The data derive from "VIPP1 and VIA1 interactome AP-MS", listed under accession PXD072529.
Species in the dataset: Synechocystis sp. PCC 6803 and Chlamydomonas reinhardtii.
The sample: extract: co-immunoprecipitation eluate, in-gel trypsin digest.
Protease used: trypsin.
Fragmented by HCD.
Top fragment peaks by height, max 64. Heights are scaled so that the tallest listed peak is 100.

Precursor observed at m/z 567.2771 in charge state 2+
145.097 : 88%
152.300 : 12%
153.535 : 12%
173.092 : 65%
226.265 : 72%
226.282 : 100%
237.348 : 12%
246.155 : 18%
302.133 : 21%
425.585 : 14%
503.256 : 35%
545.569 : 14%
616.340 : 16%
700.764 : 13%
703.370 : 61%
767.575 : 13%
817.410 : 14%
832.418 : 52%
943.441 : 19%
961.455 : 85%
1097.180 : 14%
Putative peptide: TAEESIQEAR [0.99]
Modified residues: none; Chemical formula: C45H76N14O20; Theoretical neutral mass: 1132.5360 Da; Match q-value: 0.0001; Protein match: Uncharacterized protein (CHLRE_07g333150v5, A0A2K3DK07); Organism: Chlamydomonas reinhardtii; Order not fixed by the main ion series: T1-A2, Q7-E8, A9-R10
Peak identities:
246.155: y2
503.256: y4
616.340: y5
703.370: y6
832.418: y7
961.455: y8
173.092: b2
302.133: b3
943.441: y8-H2O
145.097: a2